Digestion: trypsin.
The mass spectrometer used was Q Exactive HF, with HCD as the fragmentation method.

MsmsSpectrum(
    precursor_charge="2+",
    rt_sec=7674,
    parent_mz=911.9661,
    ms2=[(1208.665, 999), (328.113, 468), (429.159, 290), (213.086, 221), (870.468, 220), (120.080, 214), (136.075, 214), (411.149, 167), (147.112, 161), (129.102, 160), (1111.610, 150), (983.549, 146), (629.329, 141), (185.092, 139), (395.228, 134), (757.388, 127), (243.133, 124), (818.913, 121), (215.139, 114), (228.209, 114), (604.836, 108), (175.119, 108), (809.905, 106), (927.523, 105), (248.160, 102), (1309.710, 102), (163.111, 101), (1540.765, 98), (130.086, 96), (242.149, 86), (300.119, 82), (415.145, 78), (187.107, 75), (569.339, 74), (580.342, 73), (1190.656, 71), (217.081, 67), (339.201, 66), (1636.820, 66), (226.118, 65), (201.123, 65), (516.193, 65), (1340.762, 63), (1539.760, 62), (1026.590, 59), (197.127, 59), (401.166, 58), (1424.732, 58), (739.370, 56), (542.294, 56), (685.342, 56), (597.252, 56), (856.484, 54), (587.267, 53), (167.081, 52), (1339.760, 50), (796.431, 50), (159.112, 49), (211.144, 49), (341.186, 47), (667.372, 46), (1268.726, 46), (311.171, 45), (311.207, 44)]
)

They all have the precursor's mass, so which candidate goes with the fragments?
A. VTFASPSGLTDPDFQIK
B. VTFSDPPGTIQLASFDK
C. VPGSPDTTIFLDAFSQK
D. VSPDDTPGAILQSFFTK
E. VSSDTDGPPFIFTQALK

Best fit: D

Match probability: 99%
Ions assigned: 147.112 is y1+, 248.160 is y2+, 395.228 is y3+, 542.294 is y4+, 629.329 is y5+, 757.388 is y6+, 870.468 is y7+, 983.549 is y8+, 1111.610 is y10+, 1208.665 is y11+, 604.836 is y11++, 1309.710 is y12+, 1424.732 is y13+, 1539.760 is y14+, 1636.820 is y15+, 818.913 is y15++, 187.107 is b2+, 129.102 is y1-H2O+, 130.086 is y1-NH3+, 739.370 is y6-H2O+, 1190.656 is y11-H2O+, 809.905 is y15-H2O++, 597.252 is b6-H2O+, 159.112 is a2+, 167.081 is int. SP-H2O, 185.092 is int. SP, 213.086 is int. PD, 217.081 is int. DT, 226.118 is int. PGA, 242.149 is int. LQ, 300.119 is int. SPD, 328.113 is int. PDD, 339.201 is int. PGAI, 415.145 is int. SPDD, 429.159 is int. PDDT, 580.342 is int. PGAILQ, 120.080 is immonium F, 1540.765 is y14+ 13C
Looks chimeric with: LEEIAELVASSLPSPLR (2+, m/z 912.51): 175.119 is y1+, 243.133 is b2+, 569.339 is y5+, 685.342 is b6+, 856.484 is y8+, 927.523 is y9+, 1026.590 is y10+, 1339.760 is y13+